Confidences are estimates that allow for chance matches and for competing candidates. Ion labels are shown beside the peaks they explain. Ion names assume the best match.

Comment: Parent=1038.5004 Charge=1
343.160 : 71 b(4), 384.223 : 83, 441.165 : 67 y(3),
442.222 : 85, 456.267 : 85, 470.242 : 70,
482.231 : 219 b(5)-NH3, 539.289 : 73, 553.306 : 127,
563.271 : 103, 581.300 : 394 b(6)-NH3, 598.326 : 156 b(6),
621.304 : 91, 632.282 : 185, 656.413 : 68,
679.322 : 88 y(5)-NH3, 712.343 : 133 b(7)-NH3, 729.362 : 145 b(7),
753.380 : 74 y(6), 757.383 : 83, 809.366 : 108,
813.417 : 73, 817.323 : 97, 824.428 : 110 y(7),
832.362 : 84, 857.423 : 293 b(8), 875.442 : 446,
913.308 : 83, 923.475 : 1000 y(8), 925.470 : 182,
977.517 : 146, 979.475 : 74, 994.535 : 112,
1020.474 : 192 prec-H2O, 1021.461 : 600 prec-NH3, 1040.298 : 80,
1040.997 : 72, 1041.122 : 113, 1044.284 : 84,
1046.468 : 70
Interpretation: DVAGRVMQY
Confidence in the match: 99%
Error: -3.2 ppm
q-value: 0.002
From protein: Phosphofurin acidic cluster sorting protein 1 (PACS1, Q6VY07)
Position in protein: 705-713
Taxon: Homo sapiens
Order not fixed by the main ion series: R5-V6

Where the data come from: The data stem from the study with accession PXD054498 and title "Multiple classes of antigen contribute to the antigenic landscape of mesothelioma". Source organism: Homo sapiens. Pleural effusion cells lysed; HLA class I complexes immunoprecipitated with W6/32 on Protein A resin, eluted with 10% acetic acid, filtered through a 5 kDa cutoff; Evosep One Whisper 20 SPD, timsTOF Pro 2 DDA with iRT peptides. Sample conditions: material: pleural effusion cells; clinical group: epithelioid malignant pleural mesothelioma; extract: HLA class I peptides (W6/32 immunoprecipitation). The peptides under study were measured in the absence of a protease digestion step. Acquisition was done on Bruker Daltonics timsTOF series.